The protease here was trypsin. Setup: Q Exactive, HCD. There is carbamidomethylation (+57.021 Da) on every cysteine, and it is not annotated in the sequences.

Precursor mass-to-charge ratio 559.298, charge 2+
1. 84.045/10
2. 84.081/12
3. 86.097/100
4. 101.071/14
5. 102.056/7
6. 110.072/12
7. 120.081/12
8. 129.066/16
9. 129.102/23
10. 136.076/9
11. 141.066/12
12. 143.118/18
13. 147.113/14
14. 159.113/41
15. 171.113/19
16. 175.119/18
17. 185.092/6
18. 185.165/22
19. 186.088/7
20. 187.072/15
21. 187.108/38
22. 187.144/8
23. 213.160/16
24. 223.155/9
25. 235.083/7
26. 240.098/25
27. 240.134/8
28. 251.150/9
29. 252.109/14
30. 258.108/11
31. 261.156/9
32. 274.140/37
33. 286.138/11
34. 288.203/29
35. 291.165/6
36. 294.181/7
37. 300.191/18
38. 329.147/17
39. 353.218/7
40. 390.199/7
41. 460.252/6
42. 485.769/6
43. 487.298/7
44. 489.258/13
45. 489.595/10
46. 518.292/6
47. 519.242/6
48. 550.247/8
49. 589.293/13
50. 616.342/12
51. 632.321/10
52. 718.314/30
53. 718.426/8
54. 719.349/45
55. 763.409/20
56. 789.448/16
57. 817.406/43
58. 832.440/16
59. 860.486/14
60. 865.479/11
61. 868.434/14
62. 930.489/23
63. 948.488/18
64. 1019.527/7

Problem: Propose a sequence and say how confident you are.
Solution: [Acetyl]-SQAASINIGSK
Conf.: firm

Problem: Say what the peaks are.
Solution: 84.05 immonium Q-NH3; 84.08 immonium K-NH3; 86.10 immonium L/I; 101.07 immonium Q; 102.06 a1; 129.10 y1-H2O; 147.11 y1; 240.10 b2-H2O; 258.11 b2; 274.14 y3-NH3; 291.17 y3; 329.15 b3; 485.77 y10-H2O^2; 518.29 y5; 789.45 y8; 860.49 y9

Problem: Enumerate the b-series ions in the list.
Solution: b2 and b3.

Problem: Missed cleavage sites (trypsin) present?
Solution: There are none.